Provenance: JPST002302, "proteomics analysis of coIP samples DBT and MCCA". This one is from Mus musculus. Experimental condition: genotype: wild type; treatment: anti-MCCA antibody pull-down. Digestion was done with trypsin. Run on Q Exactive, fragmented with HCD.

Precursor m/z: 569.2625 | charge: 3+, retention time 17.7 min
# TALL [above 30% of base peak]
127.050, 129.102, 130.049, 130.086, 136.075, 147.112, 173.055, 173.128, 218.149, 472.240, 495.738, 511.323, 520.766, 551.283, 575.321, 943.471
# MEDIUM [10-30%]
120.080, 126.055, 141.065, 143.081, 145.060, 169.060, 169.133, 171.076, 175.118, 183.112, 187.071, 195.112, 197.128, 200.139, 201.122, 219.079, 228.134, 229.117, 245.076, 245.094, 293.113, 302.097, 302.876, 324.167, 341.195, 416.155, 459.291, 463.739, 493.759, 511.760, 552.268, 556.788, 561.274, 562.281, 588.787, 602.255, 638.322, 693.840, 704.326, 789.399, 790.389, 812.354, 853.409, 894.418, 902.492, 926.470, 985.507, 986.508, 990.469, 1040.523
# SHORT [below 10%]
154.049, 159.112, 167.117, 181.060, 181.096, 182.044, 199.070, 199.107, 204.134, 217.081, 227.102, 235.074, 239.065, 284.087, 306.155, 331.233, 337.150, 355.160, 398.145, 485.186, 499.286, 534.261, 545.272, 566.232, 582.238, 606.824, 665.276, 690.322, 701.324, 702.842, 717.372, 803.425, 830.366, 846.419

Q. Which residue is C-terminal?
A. Lysine (K)

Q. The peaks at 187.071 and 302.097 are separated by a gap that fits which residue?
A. The gap equals 115.026 and corresponds to aspartate (D), which has a residue mass of 115.027.

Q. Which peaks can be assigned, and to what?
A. 147.112 y1; 218.149 y2; 331.233 y3; 575.321 y5; 853.409 y7; 990.469 y8; 495.738 y8²⁺; 545.272 y9²⁺; 588.787 y10²⁺; 638.322 y11²⁺; 702.842 y12²⁺; 187.071 b2; 302.097 b3; 566.232 b10²⁺; 129.102 y1-H2O; 130.086 y1-NH3; 200.139 y2-H2O; 201.122 y2-NH3; 511.323 y5-CH4SO; 926.470 y8-CH4SO; 463.739 y8-CH4SO²⁺; 556.788 y10-CH4SO²⁺; 693.840 y12-H2O²⁺; 169.060 b2-H2O; 284.087 b3-H2O; 306.155 internal-SVH-H2O; 324.167 internal-SVH; 416.155 internal-HYD; 136.075 imm Y

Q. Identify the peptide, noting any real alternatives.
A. Q[Deamidated]GDEVSVHYDPM[Oxidation]IAK
Reliability: highly likely

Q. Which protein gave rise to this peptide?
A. Methylcrotonoyl-CoA carboxylase subunit alpha, mitochondrial (Mccc1, Q99MR8), residues 418 to 432.

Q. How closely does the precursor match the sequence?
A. Against the calculated m/z of 569.2628, the error is -0.5 ppm.

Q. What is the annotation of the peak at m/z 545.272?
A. You are looking at y9²⁺ at m/z 545.272, which corresponds to the last 9 residues (VHYDPMIAK), charge 2+.

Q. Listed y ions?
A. y1, y2, y3, y5, y7, y8, y9, y10, y11 and y12.